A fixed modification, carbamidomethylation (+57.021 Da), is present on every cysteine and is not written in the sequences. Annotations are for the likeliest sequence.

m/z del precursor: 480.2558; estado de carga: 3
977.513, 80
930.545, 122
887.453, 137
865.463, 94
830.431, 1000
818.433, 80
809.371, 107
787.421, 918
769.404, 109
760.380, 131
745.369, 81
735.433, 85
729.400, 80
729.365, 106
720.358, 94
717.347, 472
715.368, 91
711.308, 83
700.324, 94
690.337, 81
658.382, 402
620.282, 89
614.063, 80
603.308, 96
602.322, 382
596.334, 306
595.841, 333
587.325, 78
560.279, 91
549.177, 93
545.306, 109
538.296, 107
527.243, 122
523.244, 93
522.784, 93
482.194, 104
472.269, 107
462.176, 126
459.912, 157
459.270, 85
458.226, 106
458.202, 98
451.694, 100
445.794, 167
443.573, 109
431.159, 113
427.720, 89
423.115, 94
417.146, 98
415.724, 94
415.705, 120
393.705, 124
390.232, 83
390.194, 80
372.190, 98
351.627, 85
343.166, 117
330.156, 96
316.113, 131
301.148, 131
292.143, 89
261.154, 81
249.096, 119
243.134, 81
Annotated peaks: 249.096 b2, 261.154 y3, 372.190 y4-H2O, 390.194 y4, 538.296 y10-H2O^2, 587.325 y11-NH3^2, 595.841 y11^2, 720.358 y7-NH3
Suggested sequence: [Gln->pyro-Glu]-QHPTVRPHLEGGK 90%
Formula: C63H99N21O18 | Monoisotopic mass: 1437.7477 Da | Mass error: -1.5 ppm | Explained intensity: 10% | Bond coverage: 3 of 12 | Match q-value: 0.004 | Protein match: Electron transfer flavoprotein-ubiquinone oxidoreductase (fzeA, A0A0H3C7Z9) | Taxon: Caulobacter vibrioides | Measured neutral mass: 1437.746 Da | Stretches of unproven order: Q1-H2, P3-L9, G11-K13

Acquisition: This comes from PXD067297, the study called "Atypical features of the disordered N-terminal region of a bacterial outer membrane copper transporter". Taxonomy: Caulobacter vibrioides NA1000. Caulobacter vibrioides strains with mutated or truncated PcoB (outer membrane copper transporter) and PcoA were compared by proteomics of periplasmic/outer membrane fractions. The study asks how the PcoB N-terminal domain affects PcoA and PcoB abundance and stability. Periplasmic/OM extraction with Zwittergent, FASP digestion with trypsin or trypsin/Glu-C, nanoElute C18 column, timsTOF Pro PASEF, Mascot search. Sample details: strain: NA1000; medium: PYE. The digest was prepared with trypsin. These spectra were measured on timsTOF Pro.